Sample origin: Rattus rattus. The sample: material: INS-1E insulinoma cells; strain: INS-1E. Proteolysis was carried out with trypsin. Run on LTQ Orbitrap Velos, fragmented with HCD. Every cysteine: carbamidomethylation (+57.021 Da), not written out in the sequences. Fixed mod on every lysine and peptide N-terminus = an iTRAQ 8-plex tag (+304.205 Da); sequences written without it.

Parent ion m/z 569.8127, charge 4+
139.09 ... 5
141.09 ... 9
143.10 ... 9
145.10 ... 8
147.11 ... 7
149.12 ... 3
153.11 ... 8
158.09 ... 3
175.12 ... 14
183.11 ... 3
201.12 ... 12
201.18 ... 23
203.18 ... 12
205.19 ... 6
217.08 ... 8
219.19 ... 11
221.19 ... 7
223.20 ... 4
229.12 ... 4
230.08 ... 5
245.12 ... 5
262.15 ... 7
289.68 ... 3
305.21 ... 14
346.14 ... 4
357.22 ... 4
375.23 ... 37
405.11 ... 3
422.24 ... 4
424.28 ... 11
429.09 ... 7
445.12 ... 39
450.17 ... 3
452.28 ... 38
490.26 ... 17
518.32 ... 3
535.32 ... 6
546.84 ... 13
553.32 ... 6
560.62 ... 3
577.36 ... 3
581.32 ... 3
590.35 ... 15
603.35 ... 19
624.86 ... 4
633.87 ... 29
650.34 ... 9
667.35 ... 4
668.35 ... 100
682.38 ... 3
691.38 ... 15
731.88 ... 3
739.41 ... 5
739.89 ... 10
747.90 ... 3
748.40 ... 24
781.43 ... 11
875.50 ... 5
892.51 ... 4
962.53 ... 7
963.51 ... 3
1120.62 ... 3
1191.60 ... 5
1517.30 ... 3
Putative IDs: {"FTDINDSSGKLDLSR": "firm"}
Modifications: only the fixed ones; Elemental formula: C84[13C]14H162N26[15N]2O33; Monoisotopic mass: 2275.2269 Da; Precursor error: -2.3 ppm; Cleavages seen: 14 of 14; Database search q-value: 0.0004; Precursor neutral mass: 2275.222 Da
Fragment assignments:
ion	m/z
y1-NH3	158.09
y1	175.12
int LS-H2O	183.11
int LS	201.12
int TD	217.08
int DI	229.12
int ND	230.08
y2-NH3	245.12
y2	262.15
intact tag	305.21
y3-H2O	357.22
y3	375.23
a1	424.28
b1	452.28
y4	490.26
y6++	518.32
b2-H2O	535.32
y7++	546.84
b2	553.32
int SGK	577.36
y8++	590.35
y5	603.35
y9-H2O++	624.86
y9++	633.87
b3-H2O	650.34
b3	668.35
y10-H2O++	682.38
y10++	691.38
y11-H2O++	739.41
y11-NH3++	739.89
y11++	748.40
b4	781.43